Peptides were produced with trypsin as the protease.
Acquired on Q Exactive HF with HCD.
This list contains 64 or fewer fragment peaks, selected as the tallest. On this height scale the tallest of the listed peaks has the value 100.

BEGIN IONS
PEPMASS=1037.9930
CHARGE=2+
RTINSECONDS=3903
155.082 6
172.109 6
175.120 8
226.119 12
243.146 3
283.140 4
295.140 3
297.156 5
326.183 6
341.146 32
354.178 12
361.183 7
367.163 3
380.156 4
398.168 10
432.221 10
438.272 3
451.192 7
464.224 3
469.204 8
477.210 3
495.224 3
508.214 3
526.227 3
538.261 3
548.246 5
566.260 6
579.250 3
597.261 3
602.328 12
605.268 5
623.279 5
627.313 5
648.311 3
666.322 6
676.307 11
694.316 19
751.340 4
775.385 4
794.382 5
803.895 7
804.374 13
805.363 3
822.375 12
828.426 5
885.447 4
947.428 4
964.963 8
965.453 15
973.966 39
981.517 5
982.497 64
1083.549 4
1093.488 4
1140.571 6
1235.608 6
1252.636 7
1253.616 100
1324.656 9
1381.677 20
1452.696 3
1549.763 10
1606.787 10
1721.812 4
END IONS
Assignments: 175.120 y1 | 226.119 int. PGA | 283.140 int. GPAG | 297.156 int. PAGA | 341.146 int. PGAD | 361.183 y3 | 398.168 int. PGADG | 432.221 y4 | 495.224 int. PGADGP | 602.328 y6 | 828.426 y8 | 885.447 y9 | 982.497 y10 | 1083.549 y11 | 1093.488 b14 | 1140.571 y12
Best hit: GSPGADGPAGAPGTPGPQ(deam)GIAGQ(deam)R [highly likely, 85%]; alternatively none of these [less likely, 15%]
Modified residues: deamidation on Q18 and deamidation on Q23 | Precursor mass error: -0.1 ppm | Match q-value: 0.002 | Residues whose order the peaks leave open: G1-P12, P17-Q18, G19-I20, G22-Q23